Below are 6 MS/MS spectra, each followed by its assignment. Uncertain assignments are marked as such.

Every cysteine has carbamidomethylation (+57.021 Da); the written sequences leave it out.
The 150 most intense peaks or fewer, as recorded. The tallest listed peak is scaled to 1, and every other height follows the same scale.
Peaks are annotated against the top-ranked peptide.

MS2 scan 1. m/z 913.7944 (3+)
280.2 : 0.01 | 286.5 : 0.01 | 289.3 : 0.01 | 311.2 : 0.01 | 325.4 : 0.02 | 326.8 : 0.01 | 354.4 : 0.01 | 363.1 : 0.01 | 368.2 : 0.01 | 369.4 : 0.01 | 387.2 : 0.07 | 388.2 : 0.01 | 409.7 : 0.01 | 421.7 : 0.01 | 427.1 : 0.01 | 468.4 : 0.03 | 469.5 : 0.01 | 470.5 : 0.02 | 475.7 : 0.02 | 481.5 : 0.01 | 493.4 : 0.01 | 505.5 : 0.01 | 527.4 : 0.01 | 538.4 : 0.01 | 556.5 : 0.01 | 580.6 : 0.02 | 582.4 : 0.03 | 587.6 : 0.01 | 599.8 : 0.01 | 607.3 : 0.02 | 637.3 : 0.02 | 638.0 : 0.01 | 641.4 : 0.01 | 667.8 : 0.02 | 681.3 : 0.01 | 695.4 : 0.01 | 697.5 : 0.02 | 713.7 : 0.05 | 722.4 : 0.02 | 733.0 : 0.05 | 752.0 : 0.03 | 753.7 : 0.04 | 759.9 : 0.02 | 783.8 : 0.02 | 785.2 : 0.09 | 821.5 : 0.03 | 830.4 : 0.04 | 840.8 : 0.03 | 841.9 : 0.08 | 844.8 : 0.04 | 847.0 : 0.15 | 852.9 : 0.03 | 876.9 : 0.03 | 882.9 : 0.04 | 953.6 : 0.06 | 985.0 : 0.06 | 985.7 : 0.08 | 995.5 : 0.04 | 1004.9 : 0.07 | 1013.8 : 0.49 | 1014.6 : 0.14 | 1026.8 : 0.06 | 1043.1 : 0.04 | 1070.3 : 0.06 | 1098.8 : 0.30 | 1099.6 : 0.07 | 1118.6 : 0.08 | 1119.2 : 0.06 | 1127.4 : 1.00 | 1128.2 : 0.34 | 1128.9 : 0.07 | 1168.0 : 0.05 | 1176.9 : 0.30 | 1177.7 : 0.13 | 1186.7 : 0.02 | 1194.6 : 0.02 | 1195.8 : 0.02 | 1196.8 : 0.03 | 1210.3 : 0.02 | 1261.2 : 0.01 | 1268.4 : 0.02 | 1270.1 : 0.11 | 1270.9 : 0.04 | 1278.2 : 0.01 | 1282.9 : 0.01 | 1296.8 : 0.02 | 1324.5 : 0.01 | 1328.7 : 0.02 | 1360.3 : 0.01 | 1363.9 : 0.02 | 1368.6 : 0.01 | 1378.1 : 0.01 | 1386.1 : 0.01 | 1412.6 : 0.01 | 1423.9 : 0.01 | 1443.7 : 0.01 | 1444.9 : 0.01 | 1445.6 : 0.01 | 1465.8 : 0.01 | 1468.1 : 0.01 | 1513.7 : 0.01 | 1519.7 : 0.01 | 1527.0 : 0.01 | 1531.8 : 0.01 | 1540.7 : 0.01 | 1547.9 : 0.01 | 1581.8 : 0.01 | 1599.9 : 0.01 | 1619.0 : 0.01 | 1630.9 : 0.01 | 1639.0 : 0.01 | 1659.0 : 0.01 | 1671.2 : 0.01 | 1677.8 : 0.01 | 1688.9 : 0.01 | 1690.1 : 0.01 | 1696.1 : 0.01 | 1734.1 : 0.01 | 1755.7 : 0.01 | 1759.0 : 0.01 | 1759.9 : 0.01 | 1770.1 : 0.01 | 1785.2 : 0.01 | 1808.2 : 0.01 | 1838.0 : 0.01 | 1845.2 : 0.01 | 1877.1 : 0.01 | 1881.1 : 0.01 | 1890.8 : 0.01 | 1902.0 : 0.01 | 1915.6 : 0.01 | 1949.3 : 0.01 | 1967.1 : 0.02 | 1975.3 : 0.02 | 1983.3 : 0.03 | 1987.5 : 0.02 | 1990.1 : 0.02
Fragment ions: 830.4 -> y14++, 1070.3 -> y19++, 1098.8 -> y20++ +G, 733.0 -> y20+++, 1127.4 -> y21++ +G, 1176.9 -> y22++ +V, 785.2 -> y22+++, 1270.1 -> y23++ +W, 847.0 -> y23+++, 1296.8 -> b24++, 1196.8 -> y10-NH3, 468.4 -> b4-H2O, 1013.8 -> y18++ or b19++, 469.5 -> b4-H2O isotope
Call: SLWVGGIGPNVSKDDLEEEFSKFGK isolated at M+1 (99%)

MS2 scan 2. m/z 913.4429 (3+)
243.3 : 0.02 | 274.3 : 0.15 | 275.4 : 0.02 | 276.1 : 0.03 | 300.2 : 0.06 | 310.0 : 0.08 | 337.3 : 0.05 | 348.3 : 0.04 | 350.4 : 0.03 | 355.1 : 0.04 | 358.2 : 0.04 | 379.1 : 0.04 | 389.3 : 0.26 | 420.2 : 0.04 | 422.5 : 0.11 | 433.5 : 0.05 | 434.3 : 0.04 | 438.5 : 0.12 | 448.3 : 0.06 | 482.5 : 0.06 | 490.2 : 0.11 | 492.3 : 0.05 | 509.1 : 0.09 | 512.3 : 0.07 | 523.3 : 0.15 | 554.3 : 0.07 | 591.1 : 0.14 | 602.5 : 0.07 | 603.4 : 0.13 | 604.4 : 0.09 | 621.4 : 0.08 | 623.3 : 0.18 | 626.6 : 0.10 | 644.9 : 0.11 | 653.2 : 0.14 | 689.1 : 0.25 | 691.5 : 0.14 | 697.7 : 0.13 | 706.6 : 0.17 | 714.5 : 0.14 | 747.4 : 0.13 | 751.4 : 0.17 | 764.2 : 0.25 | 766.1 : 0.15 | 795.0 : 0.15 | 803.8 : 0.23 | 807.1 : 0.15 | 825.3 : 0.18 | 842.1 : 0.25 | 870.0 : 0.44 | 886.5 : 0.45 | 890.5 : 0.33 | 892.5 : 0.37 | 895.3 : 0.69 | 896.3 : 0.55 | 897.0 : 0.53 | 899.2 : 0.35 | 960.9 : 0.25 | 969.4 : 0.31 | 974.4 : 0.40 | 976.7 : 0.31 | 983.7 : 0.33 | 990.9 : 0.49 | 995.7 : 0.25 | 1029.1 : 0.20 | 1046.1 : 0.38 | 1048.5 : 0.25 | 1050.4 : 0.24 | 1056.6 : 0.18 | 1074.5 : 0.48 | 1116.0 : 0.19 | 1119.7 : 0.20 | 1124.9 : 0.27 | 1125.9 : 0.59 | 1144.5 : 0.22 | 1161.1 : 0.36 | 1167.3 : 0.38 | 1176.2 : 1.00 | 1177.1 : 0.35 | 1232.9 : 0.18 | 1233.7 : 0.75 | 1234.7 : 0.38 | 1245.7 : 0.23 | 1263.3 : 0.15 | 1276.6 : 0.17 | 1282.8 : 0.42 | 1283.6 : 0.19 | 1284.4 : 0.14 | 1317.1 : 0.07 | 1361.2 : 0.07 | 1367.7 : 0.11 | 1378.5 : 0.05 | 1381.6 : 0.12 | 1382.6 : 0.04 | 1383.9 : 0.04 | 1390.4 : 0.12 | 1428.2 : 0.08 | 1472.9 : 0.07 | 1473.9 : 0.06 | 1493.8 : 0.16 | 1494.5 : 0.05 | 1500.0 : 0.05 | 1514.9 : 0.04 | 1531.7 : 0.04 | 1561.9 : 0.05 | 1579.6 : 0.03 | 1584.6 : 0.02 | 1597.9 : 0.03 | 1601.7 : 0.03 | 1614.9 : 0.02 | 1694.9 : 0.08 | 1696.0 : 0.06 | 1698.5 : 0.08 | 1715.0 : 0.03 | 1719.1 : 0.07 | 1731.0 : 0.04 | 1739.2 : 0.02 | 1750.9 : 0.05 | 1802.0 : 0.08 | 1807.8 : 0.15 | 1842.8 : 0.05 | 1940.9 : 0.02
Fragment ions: 274.3 -> y2 +VR, 389.3 -> y3 +D, 490.2 -> y4 +T, 603.4 -> y5 +I, 1245.7 -> y11, 623.3 -> y11++, 509.1 -> b4, 751.4 -> b6 +LQ(deam), 1493.8 -> b12, 747.4 -> b12++, 1694.9 -> b14 +SN, 1807.8 -> b15 +L, 969.4 -> b16++ +E, 1124.9 -> b19++ +AQI, 1232.9 -> b21++ +TD, 1282.8 -> b22++ +V, 1597.9 -> y14-H2O, 492.3 -> b4-NH3, 895.3 -> b15-H2O++, 995.7 -> b17-H2O++ or b8, 1116.0 -> y19++ or b19-H2O++, 1696.0 -> b14 isotope
Call: YCGQLQ(deam)MIQEQISNLEAQITDVR (65%); or YCGQ(deam)LQMIQEQISNLEAQITDVR (10%); or YCGQLQMIQEQ(deam)ISNLEAQITDVR (5%); or YCGQLQMIQ(deam)EQISNLEAQITDVR (5%)

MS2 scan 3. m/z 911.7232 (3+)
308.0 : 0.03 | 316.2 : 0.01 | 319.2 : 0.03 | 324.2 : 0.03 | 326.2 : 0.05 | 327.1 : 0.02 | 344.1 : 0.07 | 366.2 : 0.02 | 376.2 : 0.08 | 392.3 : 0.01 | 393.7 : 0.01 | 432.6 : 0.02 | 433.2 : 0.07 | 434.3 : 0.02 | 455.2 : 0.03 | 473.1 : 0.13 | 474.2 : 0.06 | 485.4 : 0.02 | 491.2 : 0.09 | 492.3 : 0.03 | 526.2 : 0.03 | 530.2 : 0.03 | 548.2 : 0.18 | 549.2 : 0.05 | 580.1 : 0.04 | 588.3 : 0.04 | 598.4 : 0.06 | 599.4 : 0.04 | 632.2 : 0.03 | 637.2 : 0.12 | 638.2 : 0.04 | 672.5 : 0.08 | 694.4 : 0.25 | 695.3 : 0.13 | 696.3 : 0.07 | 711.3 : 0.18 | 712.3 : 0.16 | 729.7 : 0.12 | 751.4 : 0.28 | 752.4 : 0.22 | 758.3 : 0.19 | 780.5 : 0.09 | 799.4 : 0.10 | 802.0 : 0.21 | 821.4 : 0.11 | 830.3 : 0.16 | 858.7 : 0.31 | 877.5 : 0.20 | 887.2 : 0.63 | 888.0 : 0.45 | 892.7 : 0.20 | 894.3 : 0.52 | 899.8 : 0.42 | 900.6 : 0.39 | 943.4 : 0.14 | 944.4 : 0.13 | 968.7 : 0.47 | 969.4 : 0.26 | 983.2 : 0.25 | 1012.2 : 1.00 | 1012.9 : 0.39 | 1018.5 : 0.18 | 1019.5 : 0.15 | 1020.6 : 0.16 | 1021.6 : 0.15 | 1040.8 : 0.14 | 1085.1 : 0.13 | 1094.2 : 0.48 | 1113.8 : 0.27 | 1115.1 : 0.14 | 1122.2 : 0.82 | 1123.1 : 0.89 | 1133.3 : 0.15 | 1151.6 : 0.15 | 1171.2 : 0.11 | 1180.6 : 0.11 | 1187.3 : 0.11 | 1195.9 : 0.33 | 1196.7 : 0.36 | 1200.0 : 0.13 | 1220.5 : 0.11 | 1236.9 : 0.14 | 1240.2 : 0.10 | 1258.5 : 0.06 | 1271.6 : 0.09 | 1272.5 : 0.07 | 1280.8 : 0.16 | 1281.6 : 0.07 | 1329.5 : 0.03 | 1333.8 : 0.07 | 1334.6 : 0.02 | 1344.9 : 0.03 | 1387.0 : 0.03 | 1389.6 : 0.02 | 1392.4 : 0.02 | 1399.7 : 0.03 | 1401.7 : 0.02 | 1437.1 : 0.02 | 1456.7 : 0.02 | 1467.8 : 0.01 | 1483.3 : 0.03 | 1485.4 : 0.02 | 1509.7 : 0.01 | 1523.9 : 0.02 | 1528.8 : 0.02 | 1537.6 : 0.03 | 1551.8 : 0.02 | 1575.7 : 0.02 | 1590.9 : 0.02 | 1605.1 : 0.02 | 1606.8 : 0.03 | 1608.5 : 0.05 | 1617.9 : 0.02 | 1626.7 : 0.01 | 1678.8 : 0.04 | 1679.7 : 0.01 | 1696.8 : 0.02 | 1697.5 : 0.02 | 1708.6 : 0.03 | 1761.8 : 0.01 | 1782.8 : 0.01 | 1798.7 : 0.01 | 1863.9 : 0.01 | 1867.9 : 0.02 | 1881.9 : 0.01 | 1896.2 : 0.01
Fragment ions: 319.2 -> y3 +GSR, 376.2 -> y4 +G, 433.2 -> y5 +G, 580.1 -> y6 +F, 637.2 -> y7 +G, 694.4 -> y8 +G, 751.4 -> y9 +G, 1196.7 -> y14, 672.5 -> y15++ +F, 729.7 -> y17++ +GG, 758.3 -> y18++ +G, 830.3 -> y20++ +GS, 858.7 -> y21++ +G, 887.2 -> y22++ +G, 968.7 -> y23++ +Y, 1012.2 -> y24++ +S, 1122.2 -> y26++ +GY, 1195.9 -> y27++ +F, 344.1 -> b5, 491.2 -> b6 +F, 548.2 -> b7 +G, 711.3 -> b8 +Y, 1018.5 -> b11 +SYG, 1333.8 -> b16, 1537.6 -> b18 +GF, 1782.8 -> b21 +SAS, 1236.9 -> b30++, 326.2 -> b5-H2O, 473.1 -> b6-H2O, 530.2 -> b7-H2O, 943.4 -> b10-H2O, 983.2 -> b23-H2O++, 1020.6 -> b24++ or y12-H2O, 434.3 -> y5 isotope, 492.3 -> b6 isotope, 549.2 -> b7 isotope, 638.2 -> y7 isotope, 695.3 -> y8 isotope, 1334.6 -> b16 isotope
Call: (fo)-GGGGSFGYSYGGGSGGGFSASSLGGGFGGGSR (80%); or GGGGS(fo)FGYSYGGGSGGGFSASSLGGGFGGGSR (5%)

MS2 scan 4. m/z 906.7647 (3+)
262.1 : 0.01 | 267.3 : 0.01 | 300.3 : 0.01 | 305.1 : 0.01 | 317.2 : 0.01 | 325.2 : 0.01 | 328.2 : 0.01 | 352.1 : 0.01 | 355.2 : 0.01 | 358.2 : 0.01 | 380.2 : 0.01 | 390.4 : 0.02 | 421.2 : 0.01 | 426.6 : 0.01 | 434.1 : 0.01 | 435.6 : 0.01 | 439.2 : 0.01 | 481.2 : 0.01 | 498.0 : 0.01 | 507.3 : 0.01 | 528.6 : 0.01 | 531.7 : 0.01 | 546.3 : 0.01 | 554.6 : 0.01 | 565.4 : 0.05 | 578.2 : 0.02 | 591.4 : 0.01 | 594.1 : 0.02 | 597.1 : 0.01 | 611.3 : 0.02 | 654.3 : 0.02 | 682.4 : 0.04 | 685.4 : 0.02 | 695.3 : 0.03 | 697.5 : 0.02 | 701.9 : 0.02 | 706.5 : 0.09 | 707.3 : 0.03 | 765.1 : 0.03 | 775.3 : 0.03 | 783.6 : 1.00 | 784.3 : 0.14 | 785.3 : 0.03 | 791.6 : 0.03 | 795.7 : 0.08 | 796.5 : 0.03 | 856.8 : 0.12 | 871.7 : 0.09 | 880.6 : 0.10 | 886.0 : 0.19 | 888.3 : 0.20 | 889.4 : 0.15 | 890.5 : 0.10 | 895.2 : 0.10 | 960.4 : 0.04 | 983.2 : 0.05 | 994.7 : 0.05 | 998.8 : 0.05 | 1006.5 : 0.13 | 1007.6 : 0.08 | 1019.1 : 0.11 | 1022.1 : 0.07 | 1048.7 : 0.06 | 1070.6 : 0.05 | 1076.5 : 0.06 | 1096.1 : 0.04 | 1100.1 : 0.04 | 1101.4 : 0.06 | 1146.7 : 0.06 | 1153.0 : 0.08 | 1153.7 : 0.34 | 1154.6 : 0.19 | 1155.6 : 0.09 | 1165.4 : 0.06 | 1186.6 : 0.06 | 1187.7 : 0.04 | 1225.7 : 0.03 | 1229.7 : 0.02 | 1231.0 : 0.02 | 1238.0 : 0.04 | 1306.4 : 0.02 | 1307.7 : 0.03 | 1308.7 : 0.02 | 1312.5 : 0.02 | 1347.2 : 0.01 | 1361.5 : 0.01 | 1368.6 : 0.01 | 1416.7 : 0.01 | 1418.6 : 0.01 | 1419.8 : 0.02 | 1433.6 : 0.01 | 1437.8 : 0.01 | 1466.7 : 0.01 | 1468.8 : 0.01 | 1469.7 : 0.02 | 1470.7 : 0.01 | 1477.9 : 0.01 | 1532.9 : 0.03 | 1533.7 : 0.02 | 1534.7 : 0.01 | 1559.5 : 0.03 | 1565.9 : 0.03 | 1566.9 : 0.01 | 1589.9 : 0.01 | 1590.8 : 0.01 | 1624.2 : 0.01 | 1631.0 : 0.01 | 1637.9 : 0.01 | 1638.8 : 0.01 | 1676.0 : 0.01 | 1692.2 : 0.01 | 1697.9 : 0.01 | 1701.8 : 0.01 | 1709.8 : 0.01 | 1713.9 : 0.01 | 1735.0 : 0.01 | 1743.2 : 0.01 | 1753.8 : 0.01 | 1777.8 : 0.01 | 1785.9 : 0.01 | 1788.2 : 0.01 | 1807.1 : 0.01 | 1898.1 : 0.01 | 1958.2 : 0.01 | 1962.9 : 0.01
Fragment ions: 565.4 -> y10++, 1186.6 -> y11 +G, 594.1 -> y11++, 1565.9 -> y15, 783.6 -> y15++, 856.8 -> y16++ +F, 1019.1 -> y20++, 682.4 -> b5, 1006.5 -> b9, 1153.7 -> b10 +F, 1307.7 -> b12 +PG, 1532.9 -> b14 +PQ, 795.7 -> b15++ +G, 1165.4 -> b21++, 706.5 -> y7 or y13++, 1007.6 -> b9 isotope, 1154.6 -> b10 isotope, 1187.7 -> y11 isotope, 1308.7 -> b12 isotope, 1566.9 -> y15 isotope
Call: (ac)-WPLGWPVGAFPGPQGPYYCGVGADK (40%)

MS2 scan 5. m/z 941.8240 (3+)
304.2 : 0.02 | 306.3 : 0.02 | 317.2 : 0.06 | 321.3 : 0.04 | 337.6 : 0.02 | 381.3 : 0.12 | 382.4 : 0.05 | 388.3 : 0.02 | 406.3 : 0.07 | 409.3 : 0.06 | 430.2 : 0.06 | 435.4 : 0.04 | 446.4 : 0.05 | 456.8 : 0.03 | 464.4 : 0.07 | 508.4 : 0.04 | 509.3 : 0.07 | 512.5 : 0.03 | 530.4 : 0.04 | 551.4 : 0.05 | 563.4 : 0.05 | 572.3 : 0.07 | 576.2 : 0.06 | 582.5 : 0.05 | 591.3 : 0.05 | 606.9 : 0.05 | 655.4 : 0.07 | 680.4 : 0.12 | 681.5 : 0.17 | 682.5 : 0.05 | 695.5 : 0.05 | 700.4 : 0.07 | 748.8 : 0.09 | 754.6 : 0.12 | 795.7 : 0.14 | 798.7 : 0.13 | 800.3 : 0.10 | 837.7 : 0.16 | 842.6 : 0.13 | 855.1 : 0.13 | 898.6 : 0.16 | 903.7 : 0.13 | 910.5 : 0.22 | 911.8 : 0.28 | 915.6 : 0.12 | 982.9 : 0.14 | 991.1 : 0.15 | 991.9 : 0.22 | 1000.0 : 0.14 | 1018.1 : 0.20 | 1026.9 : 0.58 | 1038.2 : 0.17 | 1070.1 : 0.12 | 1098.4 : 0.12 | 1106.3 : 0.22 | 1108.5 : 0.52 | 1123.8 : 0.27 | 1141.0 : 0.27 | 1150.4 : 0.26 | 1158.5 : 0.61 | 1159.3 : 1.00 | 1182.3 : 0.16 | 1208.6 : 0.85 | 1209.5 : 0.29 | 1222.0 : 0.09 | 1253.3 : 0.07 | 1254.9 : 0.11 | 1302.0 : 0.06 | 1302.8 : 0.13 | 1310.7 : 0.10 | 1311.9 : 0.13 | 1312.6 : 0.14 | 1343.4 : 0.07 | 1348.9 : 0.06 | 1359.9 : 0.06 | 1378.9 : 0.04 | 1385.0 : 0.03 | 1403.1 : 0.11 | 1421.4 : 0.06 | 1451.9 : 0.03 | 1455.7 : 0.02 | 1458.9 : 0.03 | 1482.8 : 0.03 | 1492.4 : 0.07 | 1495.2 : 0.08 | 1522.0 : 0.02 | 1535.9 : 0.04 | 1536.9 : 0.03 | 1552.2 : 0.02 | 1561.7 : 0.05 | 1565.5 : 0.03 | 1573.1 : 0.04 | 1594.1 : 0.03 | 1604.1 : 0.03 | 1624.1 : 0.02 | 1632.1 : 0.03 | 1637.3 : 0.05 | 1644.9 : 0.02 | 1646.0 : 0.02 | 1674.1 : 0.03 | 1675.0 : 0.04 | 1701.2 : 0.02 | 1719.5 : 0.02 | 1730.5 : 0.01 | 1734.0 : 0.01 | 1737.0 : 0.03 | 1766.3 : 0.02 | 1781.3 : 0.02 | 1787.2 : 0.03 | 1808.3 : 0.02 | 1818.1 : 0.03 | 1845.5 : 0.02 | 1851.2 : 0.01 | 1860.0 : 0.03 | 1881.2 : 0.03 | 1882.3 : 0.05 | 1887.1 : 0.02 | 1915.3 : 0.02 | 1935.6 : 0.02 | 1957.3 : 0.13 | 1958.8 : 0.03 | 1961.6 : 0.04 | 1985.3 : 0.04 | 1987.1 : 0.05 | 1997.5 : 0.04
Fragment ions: 317.2 -> y3 +IGK, 430.2 -> y4 +I, 680.4 -> y6 +HI, 795.7 -> y7 +N(deam), 910.5 -> y8 +D, 1378.9 -> y12, 991.1 -> y18++, 1026.9 -> y19++ +A, 1108.5 -> y20++ +Y, 1158.5 -> y21++ +T, 855.1 -> y23+++ +FV, 409.3 -> b4, 508.4 -> b5 +V, 1141.0 -> b21++, 591.3 -> b6-H2O, 1312.6 -> b13-H2O, 381.3 -> a4
Call: GFGFVTYADSSVVDKVIQDN(deam)HIIIGK (95%)

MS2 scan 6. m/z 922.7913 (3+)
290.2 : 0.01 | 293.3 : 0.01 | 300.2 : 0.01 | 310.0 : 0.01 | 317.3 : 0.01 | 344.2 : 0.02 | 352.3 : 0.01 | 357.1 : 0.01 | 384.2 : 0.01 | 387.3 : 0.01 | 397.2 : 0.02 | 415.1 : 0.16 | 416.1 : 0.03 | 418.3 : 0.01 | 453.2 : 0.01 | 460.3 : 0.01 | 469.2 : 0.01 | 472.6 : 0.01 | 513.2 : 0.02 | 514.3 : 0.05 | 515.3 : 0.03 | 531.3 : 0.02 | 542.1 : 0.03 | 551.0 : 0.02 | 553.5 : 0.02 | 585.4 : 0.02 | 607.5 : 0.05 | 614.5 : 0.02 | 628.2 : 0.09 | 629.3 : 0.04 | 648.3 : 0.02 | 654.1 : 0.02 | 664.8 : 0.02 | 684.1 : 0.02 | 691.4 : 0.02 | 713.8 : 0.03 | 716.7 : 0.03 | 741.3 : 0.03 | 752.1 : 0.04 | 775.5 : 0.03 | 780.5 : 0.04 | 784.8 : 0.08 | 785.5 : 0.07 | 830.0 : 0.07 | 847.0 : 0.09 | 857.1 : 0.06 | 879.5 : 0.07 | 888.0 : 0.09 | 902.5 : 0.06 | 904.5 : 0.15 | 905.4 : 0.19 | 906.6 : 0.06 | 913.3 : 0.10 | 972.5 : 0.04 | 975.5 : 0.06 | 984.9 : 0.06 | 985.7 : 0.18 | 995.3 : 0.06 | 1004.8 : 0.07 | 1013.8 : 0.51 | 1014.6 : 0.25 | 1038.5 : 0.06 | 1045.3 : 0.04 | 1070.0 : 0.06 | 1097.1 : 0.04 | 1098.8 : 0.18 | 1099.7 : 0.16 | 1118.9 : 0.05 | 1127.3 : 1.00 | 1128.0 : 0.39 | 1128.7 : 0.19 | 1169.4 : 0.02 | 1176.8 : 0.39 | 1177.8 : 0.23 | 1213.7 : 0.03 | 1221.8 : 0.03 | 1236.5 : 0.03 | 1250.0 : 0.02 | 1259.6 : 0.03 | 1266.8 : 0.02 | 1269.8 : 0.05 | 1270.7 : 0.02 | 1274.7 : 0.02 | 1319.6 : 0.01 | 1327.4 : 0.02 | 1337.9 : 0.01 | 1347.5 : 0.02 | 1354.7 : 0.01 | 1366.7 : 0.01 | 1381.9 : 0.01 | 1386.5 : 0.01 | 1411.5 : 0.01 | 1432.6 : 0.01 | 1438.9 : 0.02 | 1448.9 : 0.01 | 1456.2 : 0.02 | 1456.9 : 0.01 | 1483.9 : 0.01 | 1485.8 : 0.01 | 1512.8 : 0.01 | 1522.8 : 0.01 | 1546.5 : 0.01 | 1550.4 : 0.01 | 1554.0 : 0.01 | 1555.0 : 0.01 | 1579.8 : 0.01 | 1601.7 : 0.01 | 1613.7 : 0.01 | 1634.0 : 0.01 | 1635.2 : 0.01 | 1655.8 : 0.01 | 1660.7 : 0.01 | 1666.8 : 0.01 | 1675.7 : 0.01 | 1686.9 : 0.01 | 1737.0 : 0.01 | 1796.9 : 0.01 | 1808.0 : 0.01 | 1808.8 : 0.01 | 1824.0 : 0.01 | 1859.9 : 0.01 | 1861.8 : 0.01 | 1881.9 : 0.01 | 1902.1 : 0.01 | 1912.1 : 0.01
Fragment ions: 1213.7 -> y10, 607.5 -> y10++, 664.8 -> y11++ +D, 830.0 -> y14++ +SKD, 879.5 -> y15++ +V, 984.9 -> y17++ +PN, 1013.8 -> y18++ +G, 1070.0 -> y19++ +I, 1098.8 -> y20++ +G, 1127.3 -> y21++ +G, 1176.8 -> y22++ +V, 784.8 -> y22+++, 1269.8 -> y23++ +W, 847.0 -> y23+++, 415.1 -> b3 +(fo)-SLW, 514.3 -> b4 +V, 628.2 -> b6 +GG, 741.3 -> b7 +I, 780.5 -> b8-H2O, 416.1 -> b3 isotope, 629.3 -> b6 isotope
Call: (fo)-SLWVGGIGPNVSKDDLEEEFSKFGK (75%); or S(fo)LWVGGIGPNVSKDDLEEEFSKFGK (15%)

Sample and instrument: The analysed material came from Arabidopsis thaliana. Protease used: trypsin. The mass spectrometer was LTQ Orbitrap Velos. Fragment tolerance: 0.5 m/z.